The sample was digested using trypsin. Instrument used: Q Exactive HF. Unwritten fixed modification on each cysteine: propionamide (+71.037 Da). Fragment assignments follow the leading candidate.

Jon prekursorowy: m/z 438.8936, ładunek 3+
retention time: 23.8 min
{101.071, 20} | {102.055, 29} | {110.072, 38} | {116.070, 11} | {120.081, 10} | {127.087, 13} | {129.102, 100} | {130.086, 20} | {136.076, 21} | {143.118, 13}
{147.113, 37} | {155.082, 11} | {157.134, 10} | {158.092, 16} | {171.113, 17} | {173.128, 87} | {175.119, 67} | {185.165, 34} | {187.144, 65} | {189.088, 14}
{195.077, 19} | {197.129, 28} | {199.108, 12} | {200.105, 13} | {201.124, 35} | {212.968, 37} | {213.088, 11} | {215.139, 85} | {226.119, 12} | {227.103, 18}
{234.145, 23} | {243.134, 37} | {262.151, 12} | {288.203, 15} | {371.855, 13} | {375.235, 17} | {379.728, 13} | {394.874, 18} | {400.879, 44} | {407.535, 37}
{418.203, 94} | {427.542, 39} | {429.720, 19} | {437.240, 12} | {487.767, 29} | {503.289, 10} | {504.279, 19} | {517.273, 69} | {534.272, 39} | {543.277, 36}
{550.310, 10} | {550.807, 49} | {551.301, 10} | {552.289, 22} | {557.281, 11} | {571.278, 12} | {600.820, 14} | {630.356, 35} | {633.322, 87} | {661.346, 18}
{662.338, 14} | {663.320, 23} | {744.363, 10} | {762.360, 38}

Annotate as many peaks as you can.
y1 175.119, y3 418.203, y4 517.273, y5 630.356, y6^2 379.728, y7^2 437.240, y8^2 487.767, y9^2 552.289, y10^2 600.820, y10^3 400.879, y1-17 158.092, y9-18^2 543.277, b2-17 195.077, immonium E 102.055

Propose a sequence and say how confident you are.
NPQ[+0.9840]TDKLVNER
Certainty: 0.85
Runners-up: N[+0.9840]PQTDKLVNER, probability 0.15
The peaks do not settle the modification site.